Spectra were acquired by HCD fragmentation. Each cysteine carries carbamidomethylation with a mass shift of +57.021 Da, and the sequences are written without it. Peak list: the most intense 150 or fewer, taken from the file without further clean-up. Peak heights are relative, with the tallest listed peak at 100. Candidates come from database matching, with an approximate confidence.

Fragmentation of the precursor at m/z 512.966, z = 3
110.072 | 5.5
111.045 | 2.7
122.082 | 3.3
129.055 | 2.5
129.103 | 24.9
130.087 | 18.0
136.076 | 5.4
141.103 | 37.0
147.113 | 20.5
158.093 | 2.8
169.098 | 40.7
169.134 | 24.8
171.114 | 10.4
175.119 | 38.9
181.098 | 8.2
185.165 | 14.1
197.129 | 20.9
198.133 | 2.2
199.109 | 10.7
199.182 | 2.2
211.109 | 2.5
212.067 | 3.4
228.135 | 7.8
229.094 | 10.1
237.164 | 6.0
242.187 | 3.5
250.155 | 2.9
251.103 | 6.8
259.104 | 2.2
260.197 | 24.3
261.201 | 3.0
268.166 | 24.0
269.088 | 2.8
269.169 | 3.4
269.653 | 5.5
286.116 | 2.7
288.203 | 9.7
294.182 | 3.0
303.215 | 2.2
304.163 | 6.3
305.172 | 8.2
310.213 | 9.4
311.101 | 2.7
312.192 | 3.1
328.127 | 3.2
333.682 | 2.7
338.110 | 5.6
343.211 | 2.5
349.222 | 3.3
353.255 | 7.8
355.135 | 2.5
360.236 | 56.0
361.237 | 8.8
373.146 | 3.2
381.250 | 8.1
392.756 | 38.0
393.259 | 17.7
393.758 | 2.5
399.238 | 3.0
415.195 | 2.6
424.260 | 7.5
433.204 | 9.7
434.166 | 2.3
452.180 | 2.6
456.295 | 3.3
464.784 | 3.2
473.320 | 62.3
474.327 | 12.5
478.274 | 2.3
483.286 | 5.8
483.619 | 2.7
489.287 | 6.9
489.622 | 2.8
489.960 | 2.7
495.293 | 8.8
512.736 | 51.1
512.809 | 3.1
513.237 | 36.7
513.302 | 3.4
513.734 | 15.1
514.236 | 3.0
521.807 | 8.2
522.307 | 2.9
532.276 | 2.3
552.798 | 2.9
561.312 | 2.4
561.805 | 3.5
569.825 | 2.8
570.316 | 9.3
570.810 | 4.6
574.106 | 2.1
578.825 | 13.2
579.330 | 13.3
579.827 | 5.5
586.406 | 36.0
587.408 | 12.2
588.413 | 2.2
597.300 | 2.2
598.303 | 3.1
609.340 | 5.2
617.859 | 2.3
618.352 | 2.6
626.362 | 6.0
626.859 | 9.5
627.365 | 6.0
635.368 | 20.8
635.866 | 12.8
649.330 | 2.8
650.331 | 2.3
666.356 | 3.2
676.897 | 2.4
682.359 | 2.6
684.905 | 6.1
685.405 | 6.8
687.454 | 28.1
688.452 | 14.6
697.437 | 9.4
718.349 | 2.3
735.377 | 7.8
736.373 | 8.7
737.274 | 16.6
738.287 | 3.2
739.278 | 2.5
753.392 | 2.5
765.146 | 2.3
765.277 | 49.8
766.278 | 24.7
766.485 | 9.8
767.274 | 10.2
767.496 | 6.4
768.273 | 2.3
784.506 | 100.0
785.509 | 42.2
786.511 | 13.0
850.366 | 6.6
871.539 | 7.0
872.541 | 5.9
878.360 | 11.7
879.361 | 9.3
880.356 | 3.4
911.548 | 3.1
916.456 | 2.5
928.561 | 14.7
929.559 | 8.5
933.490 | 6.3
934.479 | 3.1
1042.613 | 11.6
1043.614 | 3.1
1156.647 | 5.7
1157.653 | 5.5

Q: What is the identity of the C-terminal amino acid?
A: R, that is, arginine.

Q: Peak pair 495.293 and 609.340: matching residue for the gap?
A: Here the gap is 114.047, a match for asparagine (N) with its residue mass of 114.043.

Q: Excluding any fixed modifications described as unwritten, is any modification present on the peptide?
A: Negative.

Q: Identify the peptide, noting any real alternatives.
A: APVINNGSPTILGKR (0.99)

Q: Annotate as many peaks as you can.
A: 175.12 (y1), 303.22 (y2), 360.24 (y3), 473.32 (y4), 237.16 (y4 2+), 586.41 (y5), 687.45 (y6), 784.51 (y7), 392.76 (y7 2+), 871.54 (y8), 928.56 (y9), 464.78 (y9 2+), 1042.61 (y10), 521.81 (y10 2+), 1156.65 (y11), 578.83 (y11 2+), 635.37 (y12 2+), 684.91 (y13 2+), 489.29 (y14 3+), 169.10 (b2), 268.17 (b3), 381.25 (b4), 495.29 (b5), 609.34 (b6), 666.36 (b7), 753.39 (b8), 158.09 (y1-NH3), 343.21 (y3-NH3), 456.30 (y4-NH3), 569.83 (y11-H2O 2+), 570.32 (y11-NH3 2+), 626.36 (y12-H2O 2+), 626.86 (y12-NH3 2+), 250.16 (b3-H2O), 649.33 (b7-NH3), 735.38 (b8-H2O), 933.49 (b10-H2O), 141.10 (a2), 353.26 (a4), 169.13 (int(PV-CO)), 171.11 (int(LG)), 181.10 (int(PT-H2O)), 197.13 (int(PV)), 199.11 (int(PT)), 228.14 (int(IN)), 229.09 (int(NN)), 259.10 (int(NGS)), 286.12 (int(NNG)), 294.18 (int(PTI-H2O)), 310.21 (int(PVI)), 312.19 (int(PTI)), 373.15 (int(NNGS)), 198.13 (int(PV) iso1), 269.17 (b3 iso1), 361.24 (y3 iso1), 393.26 (y7 2+ iso1), 393.76 (y7 2+ iso2), 474.33 (y4 iso1), 489.62 (y14 3+ iso1), 489.96 (y14 3+ iso2), 522.31 (y10 2+ iso1), 579.33 (y11 2+ iso1), 579.83 (y11 2+ iso2), 587.41 (y5 iso1), 588.41 (y5 iso2), 627.37 (y12-NH3 2+ iso1), 635.87 (y12 2+ iso1), 650.33 (b7-NH3 iso1), 685.41 (y13 2+ iso1), 688.45 (y6 iso1), 785.51 (y7 iso1), 786.51 (y7 iso2), 872.54 (y8 iso1), 929.56 (y9 iso1), 1043.61 (y10 iso1), 1157.65 (y11 iso1)